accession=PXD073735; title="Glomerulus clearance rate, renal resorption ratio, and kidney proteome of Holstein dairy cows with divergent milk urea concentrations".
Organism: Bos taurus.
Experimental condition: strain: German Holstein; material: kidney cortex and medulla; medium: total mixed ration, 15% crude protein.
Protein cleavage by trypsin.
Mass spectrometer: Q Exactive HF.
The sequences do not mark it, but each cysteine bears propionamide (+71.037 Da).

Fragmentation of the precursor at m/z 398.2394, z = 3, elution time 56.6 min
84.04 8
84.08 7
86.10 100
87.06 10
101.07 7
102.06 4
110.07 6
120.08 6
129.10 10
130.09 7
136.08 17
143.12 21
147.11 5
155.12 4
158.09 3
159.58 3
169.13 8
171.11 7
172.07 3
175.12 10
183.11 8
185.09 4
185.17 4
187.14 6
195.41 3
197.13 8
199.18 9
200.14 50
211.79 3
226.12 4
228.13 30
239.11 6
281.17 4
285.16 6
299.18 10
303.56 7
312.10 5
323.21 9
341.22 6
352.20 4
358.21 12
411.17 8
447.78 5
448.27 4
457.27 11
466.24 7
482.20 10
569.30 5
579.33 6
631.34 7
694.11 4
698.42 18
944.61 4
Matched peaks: [(147.11, "y1"), (358.21, "y4"), (457.27, "y5"), (698.42, "y8"), (447.78, "y10++"), (171.11, "b2"), (228.13, "b3"), (299.18, "b4"), (129.10, "y1-H2O"), (130.09, "y1-NH3"), (281.17, "b4-H2O"), (143.12, "a2"), (200.14, "a3"), (169.13, "internal-PV-CO"), (197.13, "internal-PV"), (226.12, "internal-GAP"), (341.22, "internal-VGAL"), (84.08, "K-NH3 immonium"), (86.10, "L/I immonium")]
Ranked matches:
- GLGAPVGALVGGPK (confidence 99%)
PTMs: none
Elemental formula: C54H93N15O15
Mass error: -1.0 ppm
Explained intensity: 60%
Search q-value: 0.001
Source protein: Threonine aldolase 1 (THA1, F1MVX8)
Location: 272-285
Taxon: Bos taurus
Measured neutral mass: 1191.696 Da